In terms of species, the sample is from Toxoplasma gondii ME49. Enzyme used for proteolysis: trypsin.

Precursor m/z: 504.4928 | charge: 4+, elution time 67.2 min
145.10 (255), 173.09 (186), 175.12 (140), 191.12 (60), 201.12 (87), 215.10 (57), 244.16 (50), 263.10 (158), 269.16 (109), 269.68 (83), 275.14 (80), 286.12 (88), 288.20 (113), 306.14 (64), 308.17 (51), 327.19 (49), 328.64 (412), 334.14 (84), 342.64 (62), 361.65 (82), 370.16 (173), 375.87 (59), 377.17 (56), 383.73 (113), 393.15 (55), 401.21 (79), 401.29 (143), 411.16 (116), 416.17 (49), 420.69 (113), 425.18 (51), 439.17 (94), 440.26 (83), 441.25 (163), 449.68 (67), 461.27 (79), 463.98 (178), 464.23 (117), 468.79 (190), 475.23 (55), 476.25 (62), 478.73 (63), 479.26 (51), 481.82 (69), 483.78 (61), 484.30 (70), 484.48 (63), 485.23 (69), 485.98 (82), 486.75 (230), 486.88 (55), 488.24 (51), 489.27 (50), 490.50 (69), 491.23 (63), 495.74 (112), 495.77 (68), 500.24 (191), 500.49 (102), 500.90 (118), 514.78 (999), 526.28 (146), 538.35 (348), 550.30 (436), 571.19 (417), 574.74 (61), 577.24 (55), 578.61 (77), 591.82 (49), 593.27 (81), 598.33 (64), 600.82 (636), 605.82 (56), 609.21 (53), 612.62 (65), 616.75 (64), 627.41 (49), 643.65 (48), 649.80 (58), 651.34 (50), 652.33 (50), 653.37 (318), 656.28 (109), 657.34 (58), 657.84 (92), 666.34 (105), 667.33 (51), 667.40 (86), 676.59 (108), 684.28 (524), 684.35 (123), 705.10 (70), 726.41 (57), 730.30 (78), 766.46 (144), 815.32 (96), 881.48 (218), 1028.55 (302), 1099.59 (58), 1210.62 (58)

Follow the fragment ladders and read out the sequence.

The precursor has m/z 504.4928 and charge 4+, which gives a neutral mass of 2013.942 Da.

Series: y; read from: C-terminus; start: water plus a proton (19.018):
y1 175.12: +156.10 = R
y2 288.20: +113.08 = L/I
y3 401.29: +113.09 = L/I
y4 538.35: +137.06 = H
y5 653.37: +115.02 = D
y6 766.46: +113.09 = L/I
y7 881.48: +115.02 = D
y8 1028.55: +147.07 = F
y9 1099.59: +71.04 = A
Step from the final y ion to the whole peptide (MH+): 915.36 = an open gap

Reading from the N-terminal end, the b series starts at a proton (1.007):
b(n) 411.16: +410.15 = an open gap
b(n) 571.19: +160.03 = C(+57.02)
b(n) 684.28: +113.09 = L/I
b(n) 815.32: +131.04 = M

Between the cleavages of b 815.32 and y 1099.59, by the precursor mass: 101.05 = T

Reading, N- to C-terminus: <gap 410.15>C(+57.02)LMTAFDLDHLLR (unresolved stretches are given as masses). Mass does not tell L from I, so L stands for either.

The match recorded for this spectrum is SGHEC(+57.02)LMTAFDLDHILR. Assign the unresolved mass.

Gap 410.15 -> SGHE (410.155)
The whole peptide comes to 2013.940 Da, against 2013.942 measured.

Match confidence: 0.99
Identified fragments: y8 2+ (514.78), y10 2+ (600.82), b6 (684.28), y9 2+ (550.30), b5 (571.19), y4 (538.35), y5 (653.37), y8 (1028.55), TA-CO internal (145.10), y7 (881.48), precursor-NH3 4+ (500.24), TA internal (173.09), y7 2+ (441.25), FD internal (263.10), y6 (766.46), y3 (401.29), y1 (175.12), b4 (411.16), y2 (288.20), y6 2+ (383.73), a6 (656.28), y11 2+ (666.34), precursor-NH3 4+ isotope (500.49), b7 (815.32), y11-H2O 2+ isotope (657.84), AFD internal (334.14), y4 2+ (269.68), b13-H2O 2+ (730.30), y14 3+ (578.61), b8-H2O 2+ (449.68), b6 2+ (342.64), y9 (1099.59), y11-H2O 2+ (657.34), b4-H2O (393.15), y5 2+ (327.19), y10-H2O 2+ (591.82)